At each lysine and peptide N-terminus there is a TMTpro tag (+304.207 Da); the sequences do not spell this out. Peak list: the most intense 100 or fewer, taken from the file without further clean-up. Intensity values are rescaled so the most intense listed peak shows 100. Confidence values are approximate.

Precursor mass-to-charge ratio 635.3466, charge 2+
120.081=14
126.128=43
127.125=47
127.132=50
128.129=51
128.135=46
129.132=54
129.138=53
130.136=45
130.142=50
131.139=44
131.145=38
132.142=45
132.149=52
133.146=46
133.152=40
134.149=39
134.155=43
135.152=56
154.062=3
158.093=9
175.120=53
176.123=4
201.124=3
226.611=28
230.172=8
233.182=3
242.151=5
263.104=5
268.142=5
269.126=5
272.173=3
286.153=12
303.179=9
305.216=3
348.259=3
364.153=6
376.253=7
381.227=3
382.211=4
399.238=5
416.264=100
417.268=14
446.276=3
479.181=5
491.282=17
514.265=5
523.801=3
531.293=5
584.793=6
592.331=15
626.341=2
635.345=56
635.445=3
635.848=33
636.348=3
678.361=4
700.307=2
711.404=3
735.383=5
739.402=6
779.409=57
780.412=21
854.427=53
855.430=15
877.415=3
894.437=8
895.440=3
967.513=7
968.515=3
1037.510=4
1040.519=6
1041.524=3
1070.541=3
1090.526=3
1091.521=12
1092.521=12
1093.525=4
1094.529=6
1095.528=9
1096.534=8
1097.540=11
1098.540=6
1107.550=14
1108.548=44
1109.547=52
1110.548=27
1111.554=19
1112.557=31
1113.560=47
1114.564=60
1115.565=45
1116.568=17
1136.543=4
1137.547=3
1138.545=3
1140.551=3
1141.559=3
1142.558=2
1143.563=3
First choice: ADTFDLQR
Probability: 0.99
Other possibilities: none close
Molecular formula: C49[13C]7H89N13[15N]2O18
Calculated mass: 1268.6686 Da
Precursor mass error: +7.9 ppm
Intensity explained: 72%
Bond coverage: 7 of 7
Protein match: Dolichyl-diphosphooligosaccharide--protein glycosyltransferase subunit TUSC3 (Tusc3, Q8BTV1)
Location: 163-170
Neutral mass: 1268.679 Da
Order not fixed by the main ion series: none
Peak assignments: y(1) = 175.120 | y(2) = 303.179 | y(3) = 416.264 | y(4) = 531.293 | y(5) = 678.361 | y(6) = 779.409 | y(7) = 894.437 | b(1) = 376.253 | b(2) = 491.282 | b(3) = 592.331 | b(4) = 739.402 | b(5) = 854.427 | b(6) = 967.513 | y(1)-NH3 = 158.093 | y(2)-NH3 = 286.153 | y(3)-NH3 = 399.238 | y(4)-NH3 = 514.265 | y(7)-NH3 = 877.415 | a(1) = 348.259 | a(4) = 711.404 | precursor-H2O^2 = 626.341 | precursor^2 = 635.345 | internal LQ = 242.151 | internal FD = 263.104 | internal DTF = 364.153 | internal DTFD = 479.181 | imm F = 120.081 | cleaved tag = 305.216 | reporter ion = 126.128 | reporter ion = 127.125 | reporter ion = 127.132 | reporter ion = 128.129 | reporter ion = 128.135 | reporter ion = 129.132 | reporter ion = 129.138 | reporter ion = 130.136 | reporter ion = 130.142 | reporter ion = 131.139 | reporter ion = 131.145 | reporter ion = 132.142 | reporter ion = 132.149 | reporter ion = 133.146 | reporter ion = 133.152 | reporter ion = 134.149 | reporter ion = 134.155 | reporter ion = 135.152 | y(1) M+1 = 176.123 | y(3) M+1 = 417.268 | precursor^2 M+1 = 635.848 | precursor^2 M+2 = 636.348 | y(6) M+1 = 780.412 | b(5) M+1 = 855.430 | y(7) M+1 = 895.440 | b(6) M+1 = 968.515

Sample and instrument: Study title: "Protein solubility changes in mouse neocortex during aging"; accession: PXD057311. Species sampled: Mus musculus. Sample conditions: run type: fraction series; material: neocortex; fraction: basic pH fraction 54. The sample was digested using trypsin. Instrument: Orbitrap Exploris 480; fragmentation: HCD.